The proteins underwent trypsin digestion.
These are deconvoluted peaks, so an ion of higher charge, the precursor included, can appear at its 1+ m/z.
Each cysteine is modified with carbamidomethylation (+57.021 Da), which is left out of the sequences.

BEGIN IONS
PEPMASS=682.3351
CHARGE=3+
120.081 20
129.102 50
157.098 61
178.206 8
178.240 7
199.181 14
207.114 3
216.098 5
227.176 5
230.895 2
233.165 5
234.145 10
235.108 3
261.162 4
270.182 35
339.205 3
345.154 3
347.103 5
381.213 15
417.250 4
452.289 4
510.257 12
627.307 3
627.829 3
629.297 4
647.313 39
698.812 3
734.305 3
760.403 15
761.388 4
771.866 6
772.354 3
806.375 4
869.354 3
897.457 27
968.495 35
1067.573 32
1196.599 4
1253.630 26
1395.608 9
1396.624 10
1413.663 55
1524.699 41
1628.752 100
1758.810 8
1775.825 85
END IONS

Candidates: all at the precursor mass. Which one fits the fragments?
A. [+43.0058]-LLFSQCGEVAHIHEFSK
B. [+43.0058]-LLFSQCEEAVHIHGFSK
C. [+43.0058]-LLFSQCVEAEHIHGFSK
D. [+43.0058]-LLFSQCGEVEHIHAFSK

A; [+43.0058]-LLFSQCGEVAHIHEFSK.

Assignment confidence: probable
Assignments: 120.081 [Imm-F], 129.102 [a1], 157.098 [b1], 207.114 [internal FS-CO], 216.098 [internal SQ], 233.165 [internal LF-CO], 234.145 [y2], 235.108 [internal FS], 261.162 [internal LF], 270.182 [b2], 347.103 [internal CGE], 381.213 [y3], 417.250 [b3], 510.257 [y4], 647.313 [y5], 698.812 [y12-NH3(2+)], 760.403 [y6], 806.375 [y14-NH3(2+)], 897.457 [y7], 968.495 [y8], 1067.573 [y9], 1196.599 [y10], 1253.630 [y11], 1396.624 [y12-NH3], 1413.663 [y12], 1524.699 [y13-NH3], 1628.752 [y14], 1758.810 [y15-NH3], 1775.825 [y15]